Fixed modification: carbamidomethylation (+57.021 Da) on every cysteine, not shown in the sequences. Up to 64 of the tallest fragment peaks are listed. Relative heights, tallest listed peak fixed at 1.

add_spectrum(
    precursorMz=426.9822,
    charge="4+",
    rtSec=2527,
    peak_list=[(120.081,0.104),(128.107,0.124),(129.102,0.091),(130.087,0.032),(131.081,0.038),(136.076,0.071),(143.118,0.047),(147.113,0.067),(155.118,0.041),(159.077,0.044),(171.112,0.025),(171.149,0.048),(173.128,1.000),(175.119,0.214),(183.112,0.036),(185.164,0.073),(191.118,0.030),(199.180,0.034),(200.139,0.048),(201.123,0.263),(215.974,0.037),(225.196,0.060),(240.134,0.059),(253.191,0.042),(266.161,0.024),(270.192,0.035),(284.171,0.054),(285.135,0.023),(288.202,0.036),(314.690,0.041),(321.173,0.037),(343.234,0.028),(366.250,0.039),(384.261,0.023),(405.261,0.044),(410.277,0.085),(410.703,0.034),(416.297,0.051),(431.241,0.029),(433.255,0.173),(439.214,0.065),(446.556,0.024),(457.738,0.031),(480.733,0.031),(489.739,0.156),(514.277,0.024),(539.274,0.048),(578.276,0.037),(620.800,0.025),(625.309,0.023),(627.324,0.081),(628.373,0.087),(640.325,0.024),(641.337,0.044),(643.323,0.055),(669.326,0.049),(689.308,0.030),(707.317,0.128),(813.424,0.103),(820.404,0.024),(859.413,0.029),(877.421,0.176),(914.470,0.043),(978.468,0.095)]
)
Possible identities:
1. RLYPPSAEYPDLRK, confident, 99%
Formula: C78H121N21O22 | Calculated monoisotopic mass: 1703.8995 Da | Precursor error: +0.1 ppm | Explained intensity: 18% | Bond coverage: 7 of 13 | Protein: Creatine kinase U-type, mitochondrial (Ckmt1, P30275) | Protein positions: 46-59 | Species: Mus musculus | Precursor neutral mass: 1703.900 Da | Residues the ladder does not order: R1-L2, P4-E8, L12-R13
Explained peaks: 433.255 [b3] | 129.102 [y1-18] | 628.373 [y5] | 136.076 [immonium Y] | 147.113 [y1] | 416.297 [y3] | 200.139 [y3-17^2+] | 539.274 [b9^2+] | 405.261 [a3] | 914.470 [b8] | 314.690 [y5^2+] | 270.192 [b2] | 130.087 [y1-17] | 457.738 [b8^2+] | 266.161 [y4^2+]
Probably co-isolated: TVVTGIEM[Oxidation]FHK, 3+, precursor 426.56. Ions: 201.123 [b2] | 284.171 [y2] | 431.241 [y3] | 578.276 [y4] | 707.317 [y5] | 820.404 [y6] | 877.421 [y7] | 978.468 [y8]

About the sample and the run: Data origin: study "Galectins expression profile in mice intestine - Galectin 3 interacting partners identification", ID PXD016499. Sample origin: Mus musculus. The sample: strain: C57BL/6; material: jejunum enterocytes. Protein cleavage by trypsin. Fragmentation: HCD.